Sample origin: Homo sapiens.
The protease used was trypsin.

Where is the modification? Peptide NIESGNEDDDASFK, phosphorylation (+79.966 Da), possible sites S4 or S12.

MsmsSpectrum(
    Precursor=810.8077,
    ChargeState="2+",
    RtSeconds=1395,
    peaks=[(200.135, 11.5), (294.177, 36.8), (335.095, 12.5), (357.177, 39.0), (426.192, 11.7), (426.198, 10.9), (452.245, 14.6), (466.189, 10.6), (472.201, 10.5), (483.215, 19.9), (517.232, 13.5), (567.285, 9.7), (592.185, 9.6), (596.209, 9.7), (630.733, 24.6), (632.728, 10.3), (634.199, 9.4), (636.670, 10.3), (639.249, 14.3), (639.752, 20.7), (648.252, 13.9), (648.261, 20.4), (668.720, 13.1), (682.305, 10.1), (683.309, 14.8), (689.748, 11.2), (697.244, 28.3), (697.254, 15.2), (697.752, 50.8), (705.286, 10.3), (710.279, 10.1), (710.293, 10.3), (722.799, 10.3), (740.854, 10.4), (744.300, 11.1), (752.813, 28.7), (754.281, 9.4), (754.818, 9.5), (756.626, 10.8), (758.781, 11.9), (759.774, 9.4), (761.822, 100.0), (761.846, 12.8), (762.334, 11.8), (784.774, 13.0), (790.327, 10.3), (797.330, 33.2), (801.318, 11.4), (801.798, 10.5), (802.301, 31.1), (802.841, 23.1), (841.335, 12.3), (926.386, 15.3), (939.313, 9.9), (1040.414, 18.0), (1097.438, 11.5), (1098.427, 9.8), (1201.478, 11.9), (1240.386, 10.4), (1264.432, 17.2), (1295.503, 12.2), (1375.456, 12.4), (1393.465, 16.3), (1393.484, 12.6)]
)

S4 carries the modification: NIES(ph)GNEDDDASFK. The fragment evidence, y7 at 797.330, y8 at 926.386 and y9 at 1040.414, agrees with S4 but not with S12.

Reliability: secure
Fragment matches:
ion	m/z
y2	294.18
y4	452.25
y5	567.29
y6	682.31
y7	797.33
y8	926.39
y9	1040.41
y10	1097.44
y11	1264.43
y11^2+	632.73
y12	1393.48
y12^2+	697.24
b3	357.18
b8	939.31
b11	1240.39
y12-98	1295.50
y12-18	1375.46
y12-98^2+	648.25
b4-98	426.20
b5-98	483.22
b8-98	841.34
p-98^2+	761.82
p-18^2+	801.80
p-17^2+	802.30